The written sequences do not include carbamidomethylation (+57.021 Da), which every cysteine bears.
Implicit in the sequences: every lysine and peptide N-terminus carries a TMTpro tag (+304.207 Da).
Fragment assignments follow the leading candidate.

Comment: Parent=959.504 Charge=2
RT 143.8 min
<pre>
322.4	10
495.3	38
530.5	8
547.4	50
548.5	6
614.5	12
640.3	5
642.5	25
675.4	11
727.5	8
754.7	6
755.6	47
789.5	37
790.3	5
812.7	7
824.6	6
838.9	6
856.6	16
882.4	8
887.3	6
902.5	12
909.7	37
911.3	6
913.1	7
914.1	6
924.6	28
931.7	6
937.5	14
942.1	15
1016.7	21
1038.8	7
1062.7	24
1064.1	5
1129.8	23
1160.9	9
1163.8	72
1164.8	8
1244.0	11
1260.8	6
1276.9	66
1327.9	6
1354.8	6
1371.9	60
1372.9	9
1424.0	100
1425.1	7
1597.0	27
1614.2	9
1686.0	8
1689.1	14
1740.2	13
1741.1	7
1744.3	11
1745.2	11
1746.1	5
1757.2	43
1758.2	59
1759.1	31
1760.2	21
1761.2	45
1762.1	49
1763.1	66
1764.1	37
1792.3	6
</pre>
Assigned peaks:
y2 +FR 322.4
y4 +PQ 547.4
y5 +Q 675.4
y6 +N 789.5
y7 +I 902.5
y8 +C 1062.7
y9 +T 1163.8
y10 +L 1276.9
y11 +F 1424.0
b1 +W(kyn) 495.3
b2 +F 642.5
b3 +L 755.6
b4 +T 856.6
b5 +C 1016.7
b6 +I 1129.8
b7 +N 1244.0
b8 +Q 1371.9
b10 +PQ 1597.0
y4-NH3 530.5
b8-NH3 1354.8
a2 614.5
a3 727.5
y4 iso1 548.5
y9 iso1 1164.8
b8 iso1 1372.9
y11 iso1 1425.1
Rank 1: W(kyn)FLTCINQPQFR (prob. 90%)
Modifications: oxidation to kynurenine on W1
Formula: C82[13C]7H133N21[15N]2O22S
Calculated monoisotopic mass: 1916.9892 Da
Matched intensity: 53%
Backbone bonds with an ion: 9 of 11
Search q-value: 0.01
Order not fixed by the main ion series: P9-Q10, F11-R12

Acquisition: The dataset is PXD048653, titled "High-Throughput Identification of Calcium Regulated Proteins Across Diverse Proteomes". Organism: Homo sapiens. Digested with trypsin. Fragmentation by CID; spectra measured on Orbitrap Eclipse. Expect fragment mass errors of up to 0.5 m/z.